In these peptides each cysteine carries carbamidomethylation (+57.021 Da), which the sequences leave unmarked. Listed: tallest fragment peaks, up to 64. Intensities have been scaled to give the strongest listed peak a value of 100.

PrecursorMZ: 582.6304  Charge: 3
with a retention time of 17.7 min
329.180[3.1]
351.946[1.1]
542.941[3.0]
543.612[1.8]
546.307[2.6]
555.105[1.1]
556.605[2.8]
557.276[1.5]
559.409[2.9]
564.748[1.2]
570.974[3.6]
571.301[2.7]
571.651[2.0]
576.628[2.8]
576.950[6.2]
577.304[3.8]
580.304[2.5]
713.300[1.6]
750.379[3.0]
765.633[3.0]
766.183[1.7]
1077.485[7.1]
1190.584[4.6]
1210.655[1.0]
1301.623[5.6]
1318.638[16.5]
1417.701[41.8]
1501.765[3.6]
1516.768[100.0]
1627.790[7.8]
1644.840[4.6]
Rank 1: TQVVQILDRCPECK
Match probability: 90%
Precursor mass error: +5.3 ppm
Bond coverage: 6 of 13
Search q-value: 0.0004
Order not shown by the fragments: L7-K14
Interpreted peaks: 1516.768 = y12, 1417.701 = y11, 1318.638 = y10, 1627.790 = y13-NH3, 1077.485 = y8, 576.950 = parent-NH3+++, 1301.623 = y10-NH3, 1644.840 = y13, 1190.584 = y9, 329.180 = b3, 750.379 = y12-NH3++, 576.628 = parent-H2O+++

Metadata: Organism(s): Pythium sp. PV So7. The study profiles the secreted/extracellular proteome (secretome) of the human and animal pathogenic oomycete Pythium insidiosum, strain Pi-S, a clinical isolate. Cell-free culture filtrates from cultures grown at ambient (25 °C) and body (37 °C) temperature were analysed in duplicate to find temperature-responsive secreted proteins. The sample was digested using trypsin. MS/MS acquired on Bruker Daltonics micrOTOF series.